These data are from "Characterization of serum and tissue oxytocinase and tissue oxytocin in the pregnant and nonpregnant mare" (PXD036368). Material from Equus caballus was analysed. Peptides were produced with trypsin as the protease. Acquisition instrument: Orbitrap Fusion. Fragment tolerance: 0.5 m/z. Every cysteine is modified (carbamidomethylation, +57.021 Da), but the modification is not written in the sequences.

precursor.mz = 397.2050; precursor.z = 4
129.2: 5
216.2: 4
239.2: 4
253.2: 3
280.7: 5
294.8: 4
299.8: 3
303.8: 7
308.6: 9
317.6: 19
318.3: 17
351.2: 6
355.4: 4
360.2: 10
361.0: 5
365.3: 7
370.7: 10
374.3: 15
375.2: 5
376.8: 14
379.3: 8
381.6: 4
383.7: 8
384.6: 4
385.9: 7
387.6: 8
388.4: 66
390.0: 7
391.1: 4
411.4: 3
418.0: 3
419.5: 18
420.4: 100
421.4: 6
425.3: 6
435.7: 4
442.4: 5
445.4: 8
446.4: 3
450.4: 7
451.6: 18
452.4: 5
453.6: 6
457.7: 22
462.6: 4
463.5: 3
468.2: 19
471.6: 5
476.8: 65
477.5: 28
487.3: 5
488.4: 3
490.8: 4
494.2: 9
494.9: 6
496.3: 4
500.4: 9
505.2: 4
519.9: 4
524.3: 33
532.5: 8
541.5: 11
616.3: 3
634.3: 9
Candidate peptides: {"SKCEELSGLHGQLK": "99%"}
Modifications: only the fixed ones
Formula: C66H112N20O23S
Precursor mass error: -1.3 ppm
Source protein: Ribosome-binding protein 1 (RRBP1, F7D6P8)
Taxon: Equus caballus
Order taken from the database: S1-K2, C3-E4, G8-H10, Q12-K14
Ions assigned: 216.2: b2, 317.6: b5++, 374.3: b6++, 376.8: y7++, 388.4: y3, 420.4: y8++, 445.4: y4, 457.7: y12+++, 476.8: y9++, 505.2: b4, 532.5: y10-H2O++, 541.5: y10++, 634.3: b5